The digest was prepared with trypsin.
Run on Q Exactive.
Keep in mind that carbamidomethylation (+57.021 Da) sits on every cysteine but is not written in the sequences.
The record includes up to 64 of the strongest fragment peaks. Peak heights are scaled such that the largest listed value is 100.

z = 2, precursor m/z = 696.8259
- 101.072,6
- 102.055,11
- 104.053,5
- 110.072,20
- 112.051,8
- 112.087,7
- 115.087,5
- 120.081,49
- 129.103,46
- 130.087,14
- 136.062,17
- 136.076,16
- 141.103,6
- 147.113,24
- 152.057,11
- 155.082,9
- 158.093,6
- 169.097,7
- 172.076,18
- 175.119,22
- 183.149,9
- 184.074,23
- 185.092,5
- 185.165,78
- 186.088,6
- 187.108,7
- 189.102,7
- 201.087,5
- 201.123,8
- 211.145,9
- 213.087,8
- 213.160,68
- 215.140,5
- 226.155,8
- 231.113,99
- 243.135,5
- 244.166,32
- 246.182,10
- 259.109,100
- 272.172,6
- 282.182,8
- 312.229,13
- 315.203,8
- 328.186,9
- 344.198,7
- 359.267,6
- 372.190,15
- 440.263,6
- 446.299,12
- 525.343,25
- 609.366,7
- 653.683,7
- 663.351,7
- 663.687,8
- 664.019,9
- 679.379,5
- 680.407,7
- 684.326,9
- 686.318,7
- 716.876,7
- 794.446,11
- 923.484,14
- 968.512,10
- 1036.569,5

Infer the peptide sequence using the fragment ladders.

The neutral mass is 1391.637 Da for the 2+ precursor at m/z 696.8259.

y ions, from the C-terminus, starting at water plus a proton (19.018):
y1 147.113: +128.095 = K
y2 246.182: +99.069 = V
y3 359.267: +113.085 = L/I
y4 446.299: +87.032 = S
y5 609.366: +163.067 = Y
y6 680.407: +71.041 = A
y7 794.446: +114.039 = N
y8 923.484: +129.038 = E
y9 1036.569: +113.085 = L/I
Step from the last y ion to MH+: 356.08 = a gap (residues unknown)

From these steps alone: {356.08}LENAYSLVK. L = Leu or Ile.

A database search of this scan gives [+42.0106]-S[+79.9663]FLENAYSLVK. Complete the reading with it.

[+42.0106]-S[+79.9663]F weighs 356.077, for the gap of 356.08.
Total: 1391.637 Da calculated, 1391.637 Da from the precursor.

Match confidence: high, 99%
Peak annotations: {"147.113": "y_1", "246.182": "y_2", "359.267": "y_3", "446.299": "y_4", "609.366": "y_5", "680.407": "y_6", "794.446": "y_7", "923.484": "y_8", "1036.569": "y_9", "129.103": "y_1-H2O", "130.087": "y_1-NH3", "259.109": "b_2-H3PO4", "372.190": "b_3-H3PO4", "686.318": "b_6-H3PO4", "102.055": "immonium E", "120.081": "immonium F", "136.076": "immonium Y"}